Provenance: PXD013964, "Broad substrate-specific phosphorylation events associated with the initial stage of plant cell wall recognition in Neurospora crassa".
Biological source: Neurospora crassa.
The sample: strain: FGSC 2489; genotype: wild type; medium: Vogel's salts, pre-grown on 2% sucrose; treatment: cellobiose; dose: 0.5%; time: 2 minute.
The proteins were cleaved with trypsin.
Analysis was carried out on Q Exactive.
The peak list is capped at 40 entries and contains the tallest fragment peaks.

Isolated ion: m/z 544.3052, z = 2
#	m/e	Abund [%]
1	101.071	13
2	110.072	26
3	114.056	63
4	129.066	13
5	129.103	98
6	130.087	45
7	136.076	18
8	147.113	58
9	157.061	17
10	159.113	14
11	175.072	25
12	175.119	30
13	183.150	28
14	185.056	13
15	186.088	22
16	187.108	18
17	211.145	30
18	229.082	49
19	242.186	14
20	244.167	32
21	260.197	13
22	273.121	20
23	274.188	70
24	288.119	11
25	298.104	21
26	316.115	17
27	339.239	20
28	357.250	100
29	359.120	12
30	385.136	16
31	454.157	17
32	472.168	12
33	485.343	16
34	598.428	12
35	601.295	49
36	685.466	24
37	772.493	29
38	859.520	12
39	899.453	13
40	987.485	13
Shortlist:
- [Acetyl]-ADSSSLKPIK (prob. 0.99)
Chemical formula: C47H82N12O17
Error: +3.5 ppm
Cleavages seen: 9 of 9
Protein match: Glutathione transferase (gst-1, Q7S5R3)
Precursor neutral mass: 1086.596 Da
Stretches of unproven order: none
Assignments: 114.056 is b1+, 129.103 is y1-H2O+, 130.087 is y1-NH3+, 147.113 is y1+, 157.061 is internal SS-H2O, 175.072 is internal SS, 183.150 is internal PI-CO, 211.145 is internal PI, 229.082 is b2+, 242.186 is y2-H2O+, 260.197 is y2+, 288.119 is a3+, 298.104 is b3-H2O+, 316.115 is b3+, 339.239 is y3-H2O+, 357.250 is y3+, 385.136 is b4-H2O+, 472.168 is b5-H2O+, 485.343 is y4+, 598.428 is y5+, 685.466 is y6+, 772.493 is y7+, 859.520 is y8+